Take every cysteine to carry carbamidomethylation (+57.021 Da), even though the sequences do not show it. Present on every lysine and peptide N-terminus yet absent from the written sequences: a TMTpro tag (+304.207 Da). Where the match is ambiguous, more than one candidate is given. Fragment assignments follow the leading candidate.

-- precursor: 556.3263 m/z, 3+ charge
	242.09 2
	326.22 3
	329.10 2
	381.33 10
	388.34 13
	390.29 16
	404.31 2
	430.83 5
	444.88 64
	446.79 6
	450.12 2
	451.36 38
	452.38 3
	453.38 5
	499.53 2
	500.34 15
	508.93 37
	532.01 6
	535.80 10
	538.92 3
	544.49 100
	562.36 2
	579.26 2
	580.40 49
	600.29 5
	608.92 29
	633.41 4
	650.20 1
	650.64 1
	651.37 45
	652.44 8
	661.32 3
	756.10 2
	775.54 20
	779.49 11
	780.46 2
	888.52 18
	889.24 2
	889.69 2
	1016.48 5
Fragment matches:
* 544.49 = b7++
* 444.88 = b5++
* 580.40 = y2
* 651.37 = y3
* 451.36 = y1
* 508.93 = b6++
* 608.92 = b8++
* 775.54 = b4
* 888.52 = b5
* 390.29 = y4++
* 388.34 = b4++
* 779.49 = y4
* 381.33 = y4-H2O++
* 535.80 = b7-H2O++ or b7-NH3++
* 652.44 = y3 isotope
* 446.79 = y5++
* 1016.48 = b6
* 452.38 = y1 isotope
* 661.32 = b3
* 326.22 = y3++
* 404.31 = b1
* 780.46 = y4 isotope
Top hit: VQENLQAEK (99%)
Mods: only the fixed ones
Molecular formula: C60[13C]14H125N15[15N]4O23
Matched intensity: 89%
Bonds covered: 7 of 8
Observed mass: 1665.957 Da
Termini: one end was not made by the enzyme
Order not fixed by the main ion series: Q2-E3

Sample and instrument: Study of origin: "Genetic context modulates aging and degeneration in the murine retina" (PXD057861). Sample organism: Mus musculus. Sample conditions: material: retina; mixed conditions: nine mouse strains at 4, 12 and 18 months, both sexes, plus pooled carrier channel. The protease here was trypsin. Instrument = Orbitrap Eclipse; fragmentation = CID. Fragment m/z values are accurate only to about 0.5.